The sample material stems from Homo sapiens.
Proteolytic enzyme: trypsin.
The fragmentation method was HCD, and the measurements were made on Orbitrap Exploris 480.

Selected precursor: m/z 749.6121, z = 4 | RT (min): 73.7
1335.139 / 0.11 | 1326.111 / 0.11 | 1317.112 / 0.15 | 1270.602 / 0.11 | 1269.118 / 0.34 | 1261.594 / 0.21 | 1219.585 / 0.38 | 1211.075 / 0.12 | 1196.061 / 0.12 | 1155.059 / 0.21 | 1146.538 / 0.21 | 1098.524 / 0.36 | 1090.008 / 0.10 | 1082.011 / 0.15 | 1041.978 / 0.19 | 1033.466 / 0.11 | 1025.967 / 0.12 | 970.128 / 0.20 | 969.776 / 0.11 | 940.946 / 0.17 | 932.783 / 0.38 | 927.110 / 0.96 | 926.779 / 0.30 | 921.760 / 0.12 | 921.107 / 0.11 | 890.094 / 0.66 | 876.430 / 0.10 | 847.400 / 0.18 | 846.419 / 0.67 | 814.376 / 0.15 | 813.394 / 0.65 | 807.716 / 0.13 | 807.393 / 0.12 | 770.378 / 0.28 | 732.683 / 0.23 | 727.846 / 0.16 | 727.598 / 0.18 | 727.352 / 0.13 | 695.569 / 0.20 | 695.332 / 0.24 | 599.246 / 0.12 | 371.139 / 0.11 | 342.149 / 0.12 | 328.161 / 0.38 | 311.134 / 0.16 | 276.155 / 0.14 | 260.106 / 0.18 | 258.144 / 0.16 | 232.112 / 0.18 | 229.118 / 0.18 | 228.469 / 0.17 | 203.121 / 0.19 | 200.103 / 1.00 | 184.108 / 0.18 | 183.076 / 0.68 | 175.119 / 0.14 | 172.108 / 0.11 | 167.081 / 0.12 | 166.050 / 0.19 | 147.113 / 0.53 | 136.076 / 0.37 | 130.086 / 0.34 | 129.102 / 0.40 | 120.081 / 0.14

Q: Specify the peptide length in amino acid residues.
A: Peptide length = 25 residues.

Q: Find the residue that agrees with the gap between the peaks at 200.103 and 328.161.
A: The step is 128.058; glutamine (Q) has residue mass 128.059 and matches it.

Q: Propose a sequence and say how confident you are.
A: AQQMVEILSDENRNLRQELEGCYEK (0.99)

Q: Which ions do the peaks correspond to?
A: 147.113 (y(1)), 276.155 (y(2)), 599.246 (y(5)), 876.430 (y(14)++), 940.946 (y(15)++), 1041.978 (y(17)++), 1098.524 (y(18)++), 732.683 (y(18)+++), 1155.059 (y(19)++), 770.378 (y(19)+++), 1219.585 (y(20)++), 813.394 (y(20)+++), 1269.118 (y(21)++), 846.419 (y(21)+++), 890.094 (y(22)+++), 932.783 (y(23)+++), 200.103 (b(2)), 328.161 (b(3)), 129.102 (y(1)-H2O), 130.086 (y(1)-NH3), 258.144 (y(2)-H2O), 1033.466 (y(17)-NH3++), 1090.008 (y(18)-NH3++), 1146.538 (y(19)-NH3++), 1211.075 (y(20)-NH3++), 1326.111 (y(22)-NH3++), 183.076 (b(2)-NH3), 311.134 (b(3)-NH3), 1270.602 (b(22)-NH3++), 172.108 (a(2)), 229.118 (int(VE)), 232.112 (int(QM-CO)), 260.106 (int(QM)), 136.076 (imm(Y))

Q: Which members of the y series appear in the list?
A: y1, y2, y5, y14, y15, y17, y18, y19, y20, y21, y22 and y23.

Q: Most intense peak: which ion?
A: Identity of m/z 200.103: b(2) - the first 2 residues (AQ), charge 1+.

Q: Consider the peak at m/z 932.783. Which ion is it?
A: Identity of m/z 932.783: y(23)+++ - the last 23 residues (QMVEILSDENRNLRQELEGCYEK), charge 3+.